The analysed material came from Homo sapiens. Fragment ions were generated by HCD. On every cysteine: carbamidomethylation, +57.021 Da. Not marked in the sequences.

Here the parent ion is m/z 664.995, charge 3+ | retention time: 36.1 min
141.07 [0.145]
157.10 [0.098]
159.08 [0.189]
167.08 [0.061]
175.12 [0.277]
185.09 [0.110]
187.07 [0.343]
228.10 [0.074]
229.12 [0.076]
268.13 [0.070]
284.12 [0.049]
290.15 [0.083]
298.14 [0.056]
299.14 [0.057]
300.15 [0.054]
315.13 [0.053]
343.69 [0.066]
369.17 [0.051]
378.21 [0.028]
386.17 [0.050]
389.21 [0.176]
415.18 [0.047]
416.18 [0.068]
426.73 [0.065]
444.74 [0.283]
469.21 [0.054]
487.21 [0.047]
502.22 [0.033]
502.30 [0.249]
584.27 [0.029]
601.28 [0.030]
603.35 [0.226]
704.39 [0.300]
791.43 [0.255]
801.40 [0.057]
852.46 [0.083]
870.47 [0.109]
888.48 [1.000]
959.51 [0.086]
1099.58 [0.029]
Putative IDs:
1. GEIDSVTSSGTAPSTTLVDR: firm
Chemical formula: C81H137N23O35
Intensity explained: 80%
Backbone bonds with an ion: 13 of 19
Protein match: Cep170-like protein (CEP170P1, Q96L14)
Measured neutral mass: 1991.963 Da
Order taken from the database: G1-E2, S5-V6, T7-T11
Labelled peaks: 888.48 = y8 | 187.07 = b2 | 704.39 = y6 | 444.74 = y8++ | 175.12 = y1 | 791.43 = y7 | 502.30 = y4 | 603.35 = y5 | 159.08 = a2 | 389.21 = y3 | 185.09 = PS internal | 870.47 = y8-H2O | 157.10 = PS-CO internal | 959.51 = y9 | 290.15 = y2 | 229.12 = ID internal | 343.69 = y6-H2O++ | 167.08 = PS-H2O internal | 300.15 = b3 | 415.18 = b4 | 601.28 = b6 | 1099.58 = y11-H2O